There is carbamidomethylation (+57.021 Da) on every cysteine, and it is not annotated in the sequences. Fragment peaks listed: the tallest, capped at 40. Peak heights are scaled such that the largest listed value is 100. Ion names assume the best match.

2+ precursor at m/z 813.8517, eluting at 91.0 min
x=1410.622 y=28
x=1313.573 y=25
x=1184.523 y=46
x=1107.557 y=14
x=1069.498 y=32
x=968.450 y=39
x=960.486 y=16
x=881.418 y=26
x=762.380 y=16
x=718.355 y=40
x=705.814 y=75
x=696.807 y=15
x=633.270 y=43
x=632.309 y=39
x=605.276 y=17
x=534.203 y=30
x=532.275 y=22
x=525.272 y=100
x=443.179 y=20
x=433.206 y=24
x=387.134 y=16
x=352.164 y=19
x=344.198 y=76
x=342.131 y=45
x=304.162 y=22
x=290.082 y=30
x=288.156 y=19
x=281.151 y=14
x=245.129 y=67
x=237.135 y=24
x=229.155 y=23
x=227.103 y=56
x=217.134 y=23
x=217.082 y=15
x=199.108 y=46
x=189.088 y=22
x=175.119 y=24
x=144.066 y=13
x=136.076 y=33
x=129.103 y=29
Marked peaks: y1 +R (175.12), y2 +E (304.16), y3 +E (433.21), y4 +V (532.28), y5 +W (718.36), y6 +Y (881.42), y7 +S (968.45), y8 +T (1069.50), y9 +D (1184.52), y10 +E (1313.57), y11 +P (1410.62), y11^2 (705.81), b2 +DT (217.08), b4 +PE (443.18), y11-H2O^2 (696.81), a2 (189.09), int. PED (342.13), Y immonium (136.08)
Putative IDs:
1) DTPEDTSYWVEER [99%]
Molecular formula: C70H99N17O28; Intensity explained: 43%; Bonds covered: 11 of 12; Protein's organism: Nematostella vectensis; Neutral mass: 1625.689 Da; Residues whose order the peaks leave open: D1-T2

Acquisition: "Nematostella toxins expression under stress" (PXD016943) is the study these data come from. Sample from Nematostella vectensis. Experimental condition: material: whole polyps (3 females pooled); strain: North Carolina population; treatment: control (20 °C, normal conditions). The digestion used trypsin. Fragmentation was carried out by HCD, with Q Exactive as the instrument.